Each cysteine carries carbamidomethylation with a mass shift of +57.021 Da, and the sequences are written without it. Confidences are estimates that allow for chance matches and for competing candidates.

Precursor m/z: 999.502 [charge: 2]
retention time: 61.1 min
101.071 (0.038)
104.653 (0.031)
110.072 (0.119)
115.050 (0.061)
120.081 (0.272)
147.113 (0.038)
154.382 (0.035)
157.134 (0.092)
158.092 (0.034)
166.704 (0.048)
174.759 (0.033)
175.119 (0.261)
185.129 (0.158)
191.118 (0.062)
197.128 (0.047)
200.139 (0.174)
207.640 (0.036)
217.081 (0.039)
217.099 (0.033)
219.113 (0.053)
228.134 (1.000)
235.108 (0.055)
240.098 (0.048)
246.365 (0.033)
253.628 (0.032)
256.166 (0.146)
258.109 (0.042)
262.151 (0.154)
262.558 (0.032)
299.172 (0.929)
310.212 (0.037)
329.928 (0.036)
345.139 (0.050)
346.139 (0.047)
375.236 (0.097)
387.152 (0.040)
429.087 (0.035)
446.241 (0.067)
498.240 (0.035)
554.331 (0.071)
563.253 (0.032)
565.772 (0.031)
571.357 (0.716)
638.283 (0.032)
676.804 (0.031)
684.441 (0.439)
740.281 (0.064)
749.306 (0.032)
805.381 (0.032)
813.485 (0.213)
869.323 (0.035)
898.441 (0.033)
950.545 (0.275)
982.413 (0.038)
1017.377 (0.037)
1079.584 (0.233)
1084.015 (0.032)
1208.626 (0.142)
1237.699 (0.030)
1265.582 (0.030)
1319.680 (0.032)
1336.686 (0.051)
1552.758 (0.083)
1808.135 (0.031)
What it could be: {"[+43.0058]-ALAFSEQEEHELPVLSR": 0.99}
PTMs: carbamylation on the N-terminus
Calculated mass: 1996.9854 Da
Matched intensity: 84%
Source protein: SAM and SH3 domain-containing protein 3 (SASH3, O75995)
Taxon: Homo sapiens
Neutral mass: 1996.989 Da
Order not fixed by the main ion series: S5-E6, P13-V14
Matched peaks: y1 = 175.119; y2 = 262.151; y3 = 375.236; y5 = 571.357; y6 = 684.441; y7 = 813.485; y8 = 950.545; y9 = 1079.584; y10 = 1208.626; y11 = 1336.686; y13 = 1552.758; b1 = 115.050; b2 = 228.134; b3 = 299.172; b4 = 446.241; y1-NH3 = 158.092; y5-NH3 = 554.331; a2 = 200.139; internal LA-CO = 157.134; internal LA = 185.129; internal AF-CO = 191.118; internal PV = 197.128; internal SE = 217.081; internal FS-H2O = 217.099; internal AF = 219.113; internal FS = 235.108; internal EQ-H2O = 240.098; internal EQ = 258.109; internal LPV = 310.212; internal SEQ = 345.139; internal EQE = 387.152; immonium Q = 101.071; immonium H = 110.072; immonium F = 120.081

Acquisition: Organism(s): Homo sapiens. Conditions of this sample: clinical group: histologically normal; time: adult; material: monocytes; extract: basic reversed-phase peptide fractionation; method: basic reversed-phase fractionation, LTQ Orbitrap Velos; fraction: 05. Precursors were fragmented using HCD.